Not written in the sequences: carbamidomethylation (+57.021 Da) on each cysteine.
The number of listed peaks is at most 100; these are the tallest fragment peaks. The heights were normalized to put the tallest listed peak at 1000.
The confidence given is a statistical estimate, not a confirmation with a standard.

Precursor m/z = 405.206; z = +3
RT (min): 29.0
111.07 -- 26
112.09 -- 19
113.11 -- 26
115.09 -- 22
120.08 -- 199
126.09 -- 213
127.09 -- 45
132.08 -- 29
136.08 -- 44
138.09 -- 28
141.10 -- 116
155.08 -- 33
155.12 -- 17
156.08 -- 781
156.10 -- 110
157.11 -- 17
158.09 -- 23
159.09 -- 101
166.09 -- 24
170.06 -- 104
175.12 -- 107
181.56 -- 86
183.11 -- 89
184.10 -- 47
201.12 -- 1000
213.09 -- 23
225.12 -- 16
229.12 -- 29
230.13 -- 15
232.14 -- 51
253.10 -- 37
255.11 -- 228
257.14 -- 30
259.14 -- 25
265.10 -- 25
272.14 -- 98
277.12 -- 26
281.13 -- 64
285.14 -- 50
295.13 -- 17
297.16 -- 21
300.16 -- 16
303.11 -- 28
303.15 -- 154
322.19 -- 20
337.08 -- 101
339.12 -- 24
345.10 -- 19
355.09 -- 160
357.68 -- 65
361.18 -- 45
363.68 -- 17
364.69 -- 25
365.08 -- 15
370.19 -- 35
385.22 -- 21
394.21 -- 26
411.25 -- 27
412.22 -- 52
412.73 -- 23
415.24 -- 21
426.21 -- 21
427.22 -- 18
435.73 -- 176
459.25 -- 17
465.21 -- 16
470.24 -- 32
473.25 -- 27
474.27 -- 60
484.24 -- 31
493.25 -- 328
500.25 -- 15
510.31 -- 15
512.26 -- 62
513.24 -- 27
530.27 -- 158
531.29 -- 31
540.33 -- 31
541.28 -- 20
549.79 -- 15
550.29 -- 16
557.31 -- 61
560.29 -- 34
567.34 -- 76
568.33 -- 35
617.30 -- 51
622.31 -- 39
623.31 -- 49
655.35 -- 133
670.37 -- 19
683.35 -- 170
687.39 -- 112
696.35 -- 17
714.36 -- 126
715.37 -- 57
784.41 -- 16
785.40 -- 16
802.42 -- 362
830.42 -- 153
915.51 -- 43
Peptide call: DLDRPGSK[+42.0106]FH, probability 0.99
Molecular formula: C53H80N16O17; Theoretical neutral mass: 1212.5887 Da; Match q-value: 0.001; From protein: Large ribosomal subunit protein uL3 (RPL3, P14126); Taxon: Saccharomyces cerevisiae; Measured neutral mass: 1212.596 Da; Peptide ends: one end was not made by the enzyme; Residues the ladder does not order: none
Peak annotations: R-NH3 immonium = 112.09 | F immonium = 120.08 | K(ac)-NH3 immonium = 126.09 | internal-PG-CO = 127.09 | internal-PG = 155.08 | y1 = 156.08 | a2 = 201.12 | b2 = 229.12 | internal-DR = 272.14 | y2-H2O = 285.14 | y2 = 303.15 | y6^2+ = 357.68 | internal-LDR = 385.22 | internal-PGSK[+42.0106] = 412.22 | internal-DRPG = 426.21 | y7-NH3^2+ = 427.22 | y7^2+ = 435.73 | y3 = 473.25 | y8-H2O^2+ = 484.24 | y8^2+ = 493.25 | b4 = 500.25 | y9-NH3^2+ = 541.28 | y9^2+ = 549.79 | y4 = 560.29 | y5 = 617.30 | y6-H2O = 696.35 | y6 = 714.36

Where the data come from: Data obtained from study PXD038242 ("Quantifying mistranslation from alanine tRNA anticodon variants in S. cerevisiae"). The sample analysed here came from Saccharomyces cerevisiae. Sample details: material: cells; medium: medium lacking leucine and uracil. Proteins were subjected to digestion with trypsin. Recorded with HCD fragmentation (instrument: Orbitrap Eclipse).